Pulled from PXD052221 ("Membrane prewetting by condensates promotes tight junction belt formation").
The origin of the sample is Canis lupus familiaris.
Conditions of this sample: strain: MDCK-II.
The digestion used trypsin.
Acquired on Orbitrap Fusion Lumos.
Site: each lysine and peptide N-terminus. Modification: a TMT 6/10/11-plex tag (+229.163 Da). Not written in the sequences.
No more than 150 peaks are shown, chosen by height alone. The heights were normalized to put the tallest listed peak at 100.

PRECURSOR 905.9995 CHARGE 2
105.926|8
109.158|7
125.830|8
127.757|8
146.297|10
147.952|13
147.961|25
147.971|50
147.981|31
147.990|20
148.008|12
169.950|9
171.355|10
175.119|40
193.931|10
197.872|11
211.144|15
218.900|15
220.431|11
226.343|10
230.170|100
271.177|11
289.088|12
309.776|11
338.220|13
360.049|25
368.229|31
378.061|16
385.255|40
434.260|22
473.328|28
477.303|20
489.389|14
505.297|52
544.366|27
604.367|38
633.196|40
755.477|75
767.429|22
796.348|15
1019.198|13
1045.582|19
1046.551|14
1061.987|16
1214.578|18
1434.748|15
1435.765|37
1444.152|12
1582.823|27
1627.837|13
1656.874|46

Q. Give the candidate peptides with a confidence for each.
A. FGAVYSSDGTLVPIR
Posterior probability: 99%
Not ruled out: n/a

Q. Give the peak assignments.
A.
  175.119 y1
  230.170 whole tag
  271.177 y2-17
  368.229 y3-17
  385.255 y3
  434.260 b2
  477.303 a3
  505.297 b3
  604.367 b4
  755.477 y7
  767.429 b5
  1214.578 b10
  1434.748 y14